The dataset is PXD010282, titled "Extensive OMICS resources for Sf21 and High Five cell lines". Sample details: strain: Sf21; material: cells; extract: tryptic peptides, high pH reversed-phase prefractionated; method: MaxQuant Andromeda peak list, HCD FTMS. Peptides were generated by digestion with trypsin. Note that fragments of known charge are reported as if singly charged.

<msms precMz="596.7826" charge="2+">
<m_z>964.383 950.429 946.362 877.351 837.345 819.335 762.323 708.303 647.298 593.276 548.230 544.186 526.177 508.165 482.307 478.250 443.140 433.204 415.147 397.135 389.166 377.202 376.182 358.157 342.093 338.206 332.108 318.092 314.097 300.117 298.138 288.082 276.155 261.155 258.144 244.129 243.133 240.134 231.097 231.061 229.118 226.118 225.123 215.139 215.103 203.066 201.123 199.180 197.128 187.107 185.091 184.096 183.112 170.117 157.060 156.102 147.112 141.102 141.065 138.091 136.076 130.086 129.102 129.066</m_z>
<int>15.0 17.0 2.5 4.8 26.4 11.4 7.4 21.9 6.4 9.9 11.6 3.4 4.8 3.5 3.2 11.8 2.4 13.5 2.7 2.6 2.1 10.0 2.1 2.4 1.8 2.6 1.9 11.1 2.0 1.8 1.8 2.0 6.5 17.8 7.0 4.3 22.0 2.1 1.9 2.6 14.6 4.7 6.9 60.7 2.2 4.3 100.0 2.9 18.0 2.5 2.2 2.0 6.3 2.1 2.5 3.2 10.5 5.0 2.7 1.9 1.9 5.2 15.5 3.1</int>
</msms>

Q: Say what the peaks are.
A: {"147.112": "y1", "276.155": "y2", "377.202": "y3", "478.250": "y4", "593.276": "y5", "708.303": "y6", "837.345": "y7", "950.429": "y8", "243.133": "b2", "129.102": "y1-H2O", "130.086": "y1-NH3", "258.144": "y2-H2O", "819.335": "y7-H2O", "225.123": "b2-H2O", "338.206": "b3-H2O", "215.139": "a2", "203.066": "int(DD-CO)", "231.061": "int(DD)", "231.097": "int(TE)", "314.097": "int(DDT-H2O)", "332.108": "int(DDT)", "358.157": "int(LED)"}

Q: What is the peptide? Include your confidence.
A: ELLEDDTTEK, secure, 99%

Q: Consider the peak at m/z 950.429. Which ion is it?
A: Identity of m/z 950.429: y8 - the last 8 residues (LEDDTTEK), charge 1+.

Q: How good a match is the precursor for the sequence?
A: Theoretical m/z = 596.7826, thus error = 0.0 ppm.